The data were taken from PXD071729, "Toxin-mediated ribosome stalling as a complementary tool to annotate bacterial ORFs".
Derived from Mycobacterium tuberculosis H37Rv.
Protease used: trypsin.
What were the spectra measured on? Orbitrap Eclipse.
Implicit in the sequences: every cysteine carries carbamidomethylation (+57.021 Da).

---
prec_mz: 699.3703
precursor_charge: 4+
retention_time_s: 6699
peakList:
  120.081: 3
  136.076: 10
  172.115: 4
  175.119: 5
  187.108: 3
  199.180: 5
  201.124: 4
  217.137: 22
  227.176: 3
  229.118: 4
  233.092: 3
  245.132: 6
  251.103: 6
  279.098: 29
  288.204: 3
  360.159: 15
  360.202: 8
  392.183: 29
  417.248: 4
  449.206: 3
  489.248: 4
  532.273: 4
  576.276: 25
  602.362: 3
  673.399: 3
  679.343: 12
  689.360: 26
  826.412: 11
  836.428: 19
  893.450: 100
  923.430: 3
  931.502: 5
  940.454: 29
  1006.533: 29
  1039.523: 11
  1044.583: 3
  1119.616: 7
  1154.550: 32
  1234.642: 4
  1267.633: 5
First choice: GAPHALVVADLPFGSYEAGPTAALAAATR (weak, 60%)
Observed mass: 2793.452 Da
Assigned peaks:
120.08	imm F
136.08	imm Y
175.12	y1
602.36	y6
673.40	y7
931.50	b10
1044.58	b11
Likely also present: MLDVNFFDELR (2+, m/z 699.84): b2 245.13, y2 288.20, b3 360.16, y3 417.25, y4 532.27, y5 679.34, y6 826.41, y7 940.45, y8 1039.52, y9 1154.55, y10 1267.63